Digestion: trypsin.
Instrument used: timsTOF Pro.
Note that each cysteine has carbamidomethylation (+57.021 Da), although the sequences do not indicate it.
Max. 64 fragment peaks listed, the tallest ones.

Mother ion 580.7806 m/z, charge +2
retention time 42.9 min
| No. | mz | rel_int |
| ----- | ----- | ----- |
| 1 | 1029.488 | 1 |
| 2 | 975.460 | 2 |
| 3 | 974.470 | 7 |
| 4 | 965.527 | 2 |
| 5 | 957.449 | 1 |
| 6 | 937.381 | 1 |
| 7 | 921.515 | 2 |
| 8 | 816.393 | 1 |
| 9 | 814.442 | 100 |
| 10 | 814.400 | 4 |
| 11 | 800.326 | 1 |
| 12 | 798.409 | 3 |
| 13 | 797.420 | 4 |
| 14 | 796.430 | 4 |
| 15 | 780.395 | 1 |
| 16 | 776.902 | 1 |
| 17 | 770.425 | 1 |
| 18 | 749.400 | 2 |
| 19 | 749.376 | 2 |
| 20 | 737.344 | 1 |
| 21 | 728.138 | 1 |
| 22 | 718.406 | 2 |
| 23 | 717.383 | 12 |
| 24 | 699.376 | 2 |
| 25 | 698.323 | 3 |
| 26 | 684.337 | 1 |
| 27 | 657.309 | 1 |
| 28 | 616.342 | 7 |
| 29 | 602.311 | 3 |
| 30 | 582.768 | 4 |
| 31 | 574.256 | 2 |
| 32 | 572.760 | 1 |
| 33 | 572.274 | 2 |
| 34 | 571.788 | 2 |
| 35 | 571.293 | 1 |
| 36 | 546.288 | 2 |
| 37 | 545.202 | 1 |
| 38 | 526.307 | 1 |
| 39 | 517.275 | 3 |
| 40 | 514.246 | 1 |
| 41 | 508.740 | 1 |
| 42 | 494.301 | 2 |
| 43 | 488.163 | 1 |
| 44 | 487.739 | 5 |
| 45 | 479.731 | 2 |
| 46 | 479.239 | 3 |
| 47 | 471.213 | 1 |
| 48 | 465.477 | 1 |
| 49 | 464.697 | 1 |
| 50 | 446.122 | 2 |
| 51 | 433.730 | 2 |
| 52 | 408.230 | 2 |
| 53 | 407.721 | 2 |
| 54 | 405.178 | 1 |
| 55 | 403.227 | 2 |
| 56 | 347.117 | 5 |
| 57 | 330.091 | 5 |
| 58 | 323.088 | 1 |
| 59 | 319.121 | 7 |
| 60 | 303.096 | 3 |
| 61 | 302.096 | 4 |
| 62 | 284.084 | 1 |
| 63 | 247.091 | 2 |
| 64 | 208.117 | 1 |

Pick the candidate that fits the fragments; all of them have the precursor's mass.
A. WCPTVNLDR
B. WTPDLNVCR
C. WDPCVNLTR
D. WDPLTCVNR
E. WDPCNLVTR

Option A, WCPTVNLDR. b and y ions with a match: 9 for A, 2 for B, 2 for C, 2 for D and 2 for E.

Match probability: 99%
Peaks accounted for:
* 319.12 = a2
* 347.12 = b2
* 403.23 = y3
* 407.72 = y7++
* 487.74 = y8++
* 517.28 = y4
* 572.27 = precursor-NH3++
* 616.34 = y5
* 699.38 = y6-H2O
* 717.38 = y6
* 796.43 = y7-H2O
* 797.42 = y7-NH3
* 814.44 = y7
* 957.45 = y8-NH3
* 974.47 = y8